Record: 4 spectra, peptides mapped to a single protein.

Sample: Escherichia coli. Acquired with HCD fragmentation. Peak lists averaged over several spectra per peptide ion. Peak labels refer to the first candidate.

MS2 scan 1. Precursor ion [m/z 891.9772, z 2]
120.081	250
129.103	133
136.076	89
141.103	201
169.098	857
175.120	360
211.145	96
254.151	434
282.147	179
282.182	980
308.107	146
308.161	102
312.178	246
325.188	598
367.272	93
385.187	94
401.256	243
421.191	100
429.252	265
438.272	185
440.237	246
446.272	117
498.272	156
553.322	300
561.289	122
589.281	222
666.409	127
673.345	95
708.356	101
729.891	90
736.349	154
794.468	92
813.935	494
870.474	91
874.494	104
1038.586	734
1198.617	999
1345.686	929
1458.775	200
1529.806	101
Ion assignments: 120.081 -> imm F, 129.103 -> a1, 141.103 -> int. PA-28, 169.098 -> int. PA, 175.120 -> y1, 254.151 -> b2, 282.182 -> int. PAL, 308.107 -> int. FC[+57.0215], 312.178 -> y2, 325.188 -> b3, 421.191 -> int. LFC[+57.0215], 429.252 -> int. PALF, 438.272 -> b4, 440.237 -> y3, 553.322 -> y4, 589.281 -> int. PALFC[+57.0215], 666.409 -> y5, 673.345 -> y10^2, 729.891 -> y11^2, 736.349 -> int. PALFC[+57.0215]F, 794.468 -> y6, 813.935 -> y13^2, 874.494 -> y7-17, 1038.586 -> y8, 1198.617 -> y9, 1345.686 -> y10, 1458.775 -> y11, 1529.806 -> y12
Likeliest peptide: [+43.0058]-LPALFC[+57.0215]FPQILQHR (confidence 99%)

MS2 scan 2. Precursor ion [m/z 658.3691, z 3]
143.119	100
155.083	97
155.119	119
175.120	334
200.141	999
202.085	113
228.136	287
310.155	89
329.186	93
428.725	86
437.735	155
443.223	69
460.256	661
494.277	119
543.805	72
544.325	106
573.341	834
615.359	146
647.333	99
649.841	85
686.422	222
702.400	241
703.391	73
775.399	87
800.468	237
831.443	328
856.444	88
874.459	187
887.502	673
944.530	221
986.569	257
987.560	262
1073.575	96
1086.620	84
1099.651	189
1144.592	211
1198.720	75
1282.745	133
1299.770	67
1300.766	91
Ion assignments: 175.120 -> y1, 200.141 -> a2, 202.085 -> int. SN, 228.136 -> b2, 310.155 -> int. TAH, 329.186 -> b3, 428.725 -> b8-18^2, 437.735 -> b8^2, 443.223 -> y4-17, 460.256 -> y4, 494.277 -> b9^2, 543.805 -> b10^2, 573.341 -> y5, 686.422 -> y6, 775.399 -> b7, 800.468 -> y7, 856.444 -> b8-18, 874.459 -> b8, 887.502 -> y8, 986.569 -> y9, 987.560 -> b9, 1086.620 -> b10, 1099.651 -> y10, 1198.720 -> y11, 1282.745 -> y12-17, 1299.770 -> y12, 1300.766 -> y12 isotope
Likeliest peptide: [+57.0215]-AVTAHHTVLVSNIIGVER (confidence 95%)

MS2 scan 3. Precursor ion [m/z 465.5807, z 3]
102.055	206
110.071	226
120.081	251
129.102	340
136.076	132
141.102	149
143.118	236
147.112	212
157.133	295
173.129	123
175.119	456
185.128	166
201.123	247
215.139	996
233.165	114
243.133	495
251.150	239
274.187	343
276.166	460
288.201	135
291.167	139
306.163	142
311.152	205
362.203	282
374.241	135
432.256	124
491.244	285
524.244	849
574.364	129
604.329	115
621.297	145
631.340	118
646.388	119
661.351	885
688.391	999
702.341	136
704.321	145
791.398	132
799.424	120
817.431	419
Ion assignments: 102.055 -> imm E, 110.071 -> imm H, 129.102 -> y1-18, 147.112 -> y1, 251.150 -> b2, 291.167 -> y3, 311.152 -> b6^2, 362.203 -> y4, 491.244 -> y5, 524.244 -> b5, 604.329 -> y6, 621.297 -> b6, 661.351 -> y7, 791.398 -> b8
Likeliest peptide: IHSGEPLGLEAGSK (confidence 99%)

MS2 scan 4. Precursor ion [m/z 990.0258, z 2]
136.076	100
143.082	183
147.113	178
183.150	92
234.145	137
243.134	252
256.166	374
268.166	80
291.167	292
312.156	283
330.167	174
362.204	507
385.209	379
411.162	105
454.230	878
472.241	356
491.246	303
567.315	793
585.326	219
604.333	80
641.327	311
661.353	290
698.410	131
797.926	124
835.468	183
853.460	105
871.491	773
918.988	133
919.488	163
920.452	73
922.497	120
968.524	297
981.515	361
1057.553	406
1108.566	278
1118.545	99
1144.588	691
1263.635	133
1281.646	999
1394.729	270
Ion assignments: 143.082 -> b1, 147.113 -> y1, 234.145 -> y2, 243.134 -> int. IE, 256.166 -> b2, 268.166 -> int. PLG, 291.167 -> y3, 312.156 -> int. IES-18, 330.167 -> int. IES, 362.204 -> y4, 385.209 -> b3, 411.162 -> int. HSGE, 454.230 -> b4-18, 472.241 -> b4, 491.246 -> y5, 567.315 -> b5-18, 585.326 -> b5, 604.333 -> y6, 641.327 -> y13^2, 661.353 -> y7, 698.410 -> b6, 797.926 -> y16^2, 835.468 -> b7, 871.491 -> y9, 918.988 -> y18^2, 919.488 -> y18^2 isotope, 922.497 -> b8, 981.515 -> p-17^2, 1057.553 -> y11, 1108.566 -> b10, 1144.588 -> y12, 1263.635 -> y13-18, 1281.646 -> y13, 1394.729 -> y14
Likeliest peptide: [+43.0058]-VIESLIHSGEPLGLEAGSK (confidence 99%)

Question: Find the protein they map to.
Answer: Biosynthetic arginine decarboxylase (speA, P21170).

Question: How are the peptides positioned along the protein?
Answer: LPALFCFPQILQHR (86-99), VIESLIHSGEPLGLEAGSK (134-152), IHSGEPLGLEAGSK (139-152), AVTAHHTVLVSNIIGVER (364-381).

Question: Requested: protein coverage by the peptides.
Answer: 51 out of 658 residues (8%).